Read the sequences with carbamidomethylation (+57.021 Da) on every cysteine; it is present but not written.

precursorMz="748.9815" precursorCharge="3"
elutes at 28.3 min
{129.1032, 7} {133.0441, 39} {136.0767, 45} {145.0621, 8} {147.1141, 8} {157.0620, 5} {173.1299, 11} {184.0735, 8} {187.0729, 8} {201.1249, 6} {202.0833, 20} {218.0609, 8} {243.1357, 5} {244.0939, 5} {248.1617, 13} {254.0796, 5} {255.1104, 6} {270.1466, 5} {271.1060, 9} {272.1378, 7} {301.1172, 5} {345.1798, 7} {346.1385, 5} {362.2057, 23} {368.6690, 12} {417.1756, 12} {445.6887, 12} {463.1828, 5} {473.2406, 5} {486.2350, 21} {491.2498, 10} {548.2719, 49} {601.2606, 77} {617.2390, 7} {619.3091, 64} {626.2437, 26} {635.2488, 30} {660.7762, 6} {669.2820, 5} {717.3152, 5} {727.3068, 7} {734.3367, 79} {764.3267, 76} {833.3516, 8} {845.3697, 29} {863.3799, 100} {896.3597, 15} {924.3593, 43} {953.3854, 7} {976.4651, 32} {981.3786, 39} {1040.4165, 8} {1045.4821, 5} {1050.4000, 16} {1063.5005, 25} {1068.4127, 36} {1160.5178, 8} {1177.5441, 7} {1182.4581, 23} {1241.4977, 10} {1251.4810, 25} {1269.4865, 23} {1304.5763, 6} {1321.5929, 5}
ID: DRVDDYCGSNSLEDAGENTK (prob. 0.99)
Modifications: only the fixed ones; Share of listed intensity explained: 92%; Cleavages seen: 17 of 19; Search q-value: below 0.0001; Protein match: Uncharacterized protein LOC113496134 (LOC113496134, A0A7E5VRY9); Species: Trichoplusia ni; Measured neutral mass: 2243.923 Da; Residues whose order the peaks leave open: D1-R2, V3-D4
Interpreted peaks: y1 (147.1141), y2 (248.1617), y3 (362.2057), y4 (491.2498), y5 (548.2719), y6 (619.3091), y7 (734.3367), y8 (863.3799), y9 (976.4651), y10 (1063.5005), y11 (1177.5441), y13 (1321.5929), b2 (272.1378), b4 (486.2350), b5 (601.2606), b6 (764.3267), b7 (924.3593), b8 (981.3786), b9 (1068.4127), b10 (1182.4581), b11 (1269.4865), b11^2+ (635.2488), y1-18 (129.1032), y3-17 (345.1798), y4-18 (473.2406), y7-17 (717.3152), y8-18 (845.3697), y10-18 (1045.4821), y11-17 (1160.5178), y13-17 (1304.5763), b2-17 (255.1104), b9-18 (1050.4000), b11-18 (1251.4810), b11-18^2+ (626.2437), a7 (896.3597), a8 (953.3854), a9 (1040.4165), a11 (1241.4977), int GS (145.0621), int SL-28 (173.1299), int SN-18 (184.0735), int DA (187.0729), int SL (201.1249), int SN (202.0833), int CG (218.0609), int LE (243.1357), int EN (244.0939), int GEN (301.1172), int GSNS (346.1385), immonium C(cam) (133.0441), immonium Y (136.0767)

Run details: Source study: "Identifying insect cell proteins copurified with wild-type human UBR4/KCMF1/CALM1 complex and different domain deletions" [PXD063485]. The origin of the sample is Trichoplusia ni. Cleaved with trypsin. The instrument in this experiment was Orbitrap Exploris 480; ions were fragmented by HCD.